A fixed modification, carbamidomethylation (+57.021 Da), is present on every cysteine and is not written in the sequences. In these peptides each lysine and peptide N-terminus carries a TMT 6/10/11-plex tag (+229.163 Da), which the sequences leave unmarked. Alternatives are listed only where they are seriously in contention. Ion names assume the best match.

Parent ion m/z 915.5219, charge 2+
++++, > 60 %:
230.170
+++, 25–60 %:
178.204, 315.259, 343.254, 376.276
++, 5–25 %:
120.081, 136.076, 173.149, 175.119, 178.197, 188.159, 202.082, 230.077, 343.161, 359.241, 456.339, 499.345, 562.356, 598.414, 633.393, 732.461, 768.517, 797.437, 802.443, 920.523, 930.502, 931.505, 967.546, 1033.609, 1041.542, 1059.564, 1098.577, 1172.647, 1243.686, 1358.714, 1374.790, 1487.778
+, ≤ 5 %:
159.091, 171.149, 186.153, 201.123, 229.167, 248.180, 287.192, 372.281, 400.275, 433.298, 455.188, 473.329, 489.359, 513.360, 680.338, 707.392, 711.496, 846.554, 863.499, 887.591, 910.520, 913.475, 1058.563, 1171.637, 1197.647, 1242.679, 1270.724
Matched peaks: y1 +K at 376.276, y2 +W at 562.356, y3 +A at 633.393, y4 +V at 732.461, y5 +M at 863.499, y6 +G at 920.523, y7 +I at 1033.609, y12 at 1487.778, b1 +L at 343.254, b6 at 797.437, b7 +I at 910.520, b8 +G at 967.546, b9 +M at 1098.577, b10 +V at 1197.647, a1 at 315.259, int. PGGNE at 455.188, imm(W) at 159.091, cleaved tag at 230.170
Matches:
#1 LPGGNEIGMVAWK	high
Theoretical neutral mass: 1829.0275 Da; Error: +0.9 ppm; Share of listed intensity explained: 51%; Bond coverage: 8 of 12; Protein match: Acetyl-CoA carboxylase 1 (Acaca, Q5SWU9); Residues: 1650-1662; Observed mass: 1829.029 Da; Stretches of unproven order: P2-E6

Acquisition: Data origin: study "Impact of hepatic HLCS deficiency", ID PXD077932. The biological material was derived from Mus musculus. Sample details: run type: fraction series; material: liver; genotype: Hlcs floxed; time: 24 h fasted; tmt mix: eGFP-injected control and iCre-injected Hlcs liver knockout; fraction: 12. The proteins underwent trypsin digestion. Fragmentation: HCD; instrument: Orbitrap Fusion Lumos.